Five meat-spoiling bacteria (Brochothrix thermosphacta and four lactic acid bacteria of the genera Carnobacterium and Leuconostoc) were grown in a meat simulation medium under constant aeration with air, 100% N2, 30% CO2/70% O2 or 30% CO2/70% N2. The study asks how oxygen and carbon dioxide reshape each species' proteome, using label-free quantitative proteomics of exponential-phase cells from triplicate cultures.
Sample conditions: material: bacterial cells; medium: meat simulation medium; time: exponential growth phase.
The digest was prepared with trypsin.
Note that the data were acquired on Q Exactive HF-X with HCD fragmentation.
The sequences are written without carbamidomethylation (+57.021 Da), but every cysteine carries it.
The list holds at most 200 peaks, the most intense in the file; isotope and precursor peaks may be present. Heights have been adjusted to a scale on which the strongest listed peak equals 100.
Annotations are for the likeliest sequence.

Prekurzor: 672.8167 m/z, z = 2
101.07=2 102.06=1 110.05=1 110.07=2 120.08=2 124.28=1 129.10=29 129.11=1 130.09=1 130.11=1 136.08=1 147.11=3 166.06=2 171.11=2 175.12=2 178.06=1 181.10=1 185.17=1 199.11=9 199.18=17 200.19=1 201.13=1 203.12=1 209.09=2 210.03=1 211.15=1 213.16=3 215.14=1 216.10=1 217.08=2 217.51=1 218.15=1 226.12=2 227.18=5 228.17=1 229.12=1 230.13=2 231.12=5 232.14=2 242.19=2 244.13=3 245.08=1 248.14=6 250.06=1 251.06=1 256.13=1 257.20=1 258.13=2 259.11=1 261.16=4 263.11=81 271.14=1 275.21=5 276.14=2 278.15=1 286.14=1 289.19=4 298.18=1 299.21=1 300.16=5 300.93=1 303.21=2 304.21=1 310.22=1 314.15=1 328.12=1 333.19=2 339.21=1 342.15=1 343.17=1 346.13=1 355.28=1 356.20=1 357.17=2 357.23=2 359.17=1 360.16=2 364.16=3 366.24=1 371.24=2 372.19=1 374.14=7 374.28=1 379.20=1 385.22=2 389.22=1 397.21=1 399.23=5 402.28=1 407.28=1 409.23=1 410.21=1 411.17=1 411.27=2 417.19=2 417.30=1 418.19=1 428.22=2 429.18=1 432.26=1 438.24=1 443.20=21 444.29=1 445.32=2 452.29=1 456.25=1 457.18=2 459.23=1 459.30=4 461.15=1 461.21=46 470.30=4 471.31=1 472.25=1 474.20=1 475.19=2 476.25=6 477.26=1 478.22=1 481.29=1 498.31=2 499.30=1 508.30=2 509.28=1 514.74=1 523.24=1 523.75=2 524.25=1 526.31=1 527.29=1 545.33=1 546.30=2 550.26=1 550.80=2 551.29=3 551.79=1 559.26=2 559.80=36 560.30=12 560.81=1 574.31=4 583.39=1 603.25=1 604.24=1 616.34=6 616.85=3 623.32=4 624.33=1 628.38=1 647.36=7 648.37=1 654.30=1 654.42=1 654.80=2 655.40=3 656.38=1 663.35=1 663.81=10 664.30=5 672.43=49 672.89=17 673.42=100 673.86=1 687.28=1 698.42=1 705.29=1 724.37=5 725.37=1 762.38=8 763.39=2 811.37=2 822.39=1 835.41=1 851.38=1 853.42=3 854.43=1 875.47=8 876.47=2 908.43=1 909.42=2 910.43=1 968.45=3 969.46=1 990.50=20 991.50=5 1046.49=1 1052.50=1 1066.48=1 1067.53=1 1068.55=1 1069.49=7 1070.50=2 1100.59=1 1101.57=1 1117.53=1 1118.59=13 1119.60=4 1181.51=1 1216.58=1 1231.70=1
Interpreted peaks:
y1 +K: 147.11
y2 +N: 261.16
y3 +Q: 389.22
y4 +S: 476.25
y5 +F: 623.32
y6 +T: 724.37
y7 +E: 853.42
y8 +D: 968.45
y9 +T: 1069.49
b2 +QF: 276.14
y1-H2O: 129.10
y1-NH3: 130.09
y2-NH3: 244.13
y3-NH3: 372.19
y4-NH3: 459.23
y7-H2O: 835.41
b2-H2O: 258.13
b2-NH3: 259.11
b3-H2O: 359.17
b3-NH3: 360.16
b4-H2O: 474.20
b4-NH3: 475.19
b5-H2O: 603.25
b5-NH3: 604.24
b6-NH3: 705.29
b7-H2O: 851.38
a1: 101.07
a2: 248.14
p-H2O(2+): 663.81
imm. E: 102.06
imm. F: 120.08
y1-H2O 13C: 130.11
y4 13C: 477.26
y5 13C: 624.33
p-H2O(2+) 13C: 664.30
y6 13C: 725.37
y9 13C: 1070.50
Best candidate: QFTDETFSQNK - probable
Mods: none; Formula: C58H85N15O22; Theoretical neutral mass: 1343.5994 Da; Mass error: +14.5 ppm; Bonds covered: 9 of 10; Neutral mass: 1343.619 Da
Probably co-isolated: IIKDLDTNVTGR, 2+, precursor 672.89. Ions: y1 175.12, b2 227.18, y2 232.14, y3 333.19, b3 355.28, y4 432.26, b4 470.30, y5 546.30, b5 583.39, y6 647.36, b6 698.42, y7 762.38, y8 875.47, y9 990.50, y10 1118.59